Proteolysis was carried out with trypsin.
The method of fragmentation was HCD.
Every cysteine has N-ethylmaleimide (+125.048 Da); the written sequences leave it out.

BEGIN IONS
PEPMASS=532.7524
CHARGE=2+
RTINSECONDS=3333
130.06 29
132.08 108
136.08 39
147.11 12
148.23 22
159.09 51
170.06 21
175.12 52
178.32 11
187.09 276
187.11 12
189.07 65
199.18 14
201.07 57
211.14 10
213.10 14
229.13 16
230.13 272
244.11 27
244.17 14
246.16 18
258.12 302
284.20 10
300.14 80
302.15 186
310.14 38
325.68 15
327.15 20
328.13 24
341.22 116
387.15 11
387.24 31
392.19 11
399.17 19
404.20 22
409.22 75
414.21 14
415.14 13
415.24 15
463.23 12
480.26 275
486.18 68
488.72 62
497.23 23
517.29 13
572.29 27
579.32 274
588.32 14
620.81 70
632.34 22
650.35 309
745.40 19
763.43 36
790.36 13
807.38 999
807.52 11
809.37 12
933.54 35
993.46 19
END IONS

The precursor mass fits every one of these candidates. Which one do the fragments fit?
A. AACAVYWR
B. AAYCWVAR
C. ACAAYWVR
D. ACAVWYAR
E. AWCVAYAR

Answer: E
b and y ions with a match: 3 for A, 4 for B, 3 for C, 5 for D and 11 for E.

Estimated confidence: very high
Fragment matches: 136.08 is imm. Y | 159.09 is imm. W | 175.12 is y(1) | 229.13 is y(2)-NH3 | 230.13 is a(2) | 246.16 is y(2) | 258.12 is b(2) | 300.14 is int. CV-CO | 328.13 is int. CV | 387.15 is int. WC-CO | 392.19 is y(3)-NH3 | 399.17 is int. CVA | 404.20 is y(6) 2+ | 409.22 is y(3) | 415.14 is int. WC | 463.23 is y(4)-NH3 | 480.26 is y(4) | 486.18 is b(3) | 488.72 is y(7)-NH3 2+ | 497.23 is y(7) 2+ | 579.32 is y(5) | 790.36 is y(6)-NH3 | 807.38 is y(6) | 993.46 is y(7)